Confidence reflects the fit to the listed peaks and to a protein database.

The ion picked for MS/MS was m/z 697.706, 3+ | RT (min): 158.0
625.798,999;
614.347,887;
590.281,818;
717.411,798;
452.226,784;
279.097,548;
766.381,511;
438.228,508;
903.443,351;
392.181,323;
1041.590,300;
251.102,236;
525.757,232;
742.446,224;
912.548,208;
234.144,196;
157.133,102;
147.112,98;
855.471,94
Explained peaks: 147.112 = y1 | 614.347 = y5 | 742.446 = y6 | 912.548 = y8 | 1041.590 = y9 | 766.381 = b6 | 903.443 = b7 | 452.226 = b7 2+ | 525.757 = b8 2+ | 590.281 = b9 2+ | 625.798 = b10 2+
Best match: LRFDFSHFEAVKPEQIK (prob. 0.50); alternatively LRFDFSHFEAVKPEQLK (prob. 0.50)

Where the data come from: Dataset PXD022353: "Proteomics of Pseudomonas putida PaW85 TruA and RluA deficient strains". Biological source: Pseudomonas putida KT2440. Proteolysis was carried out with trypsin. Mass spectrometer used: LTQ Orbitrap XL.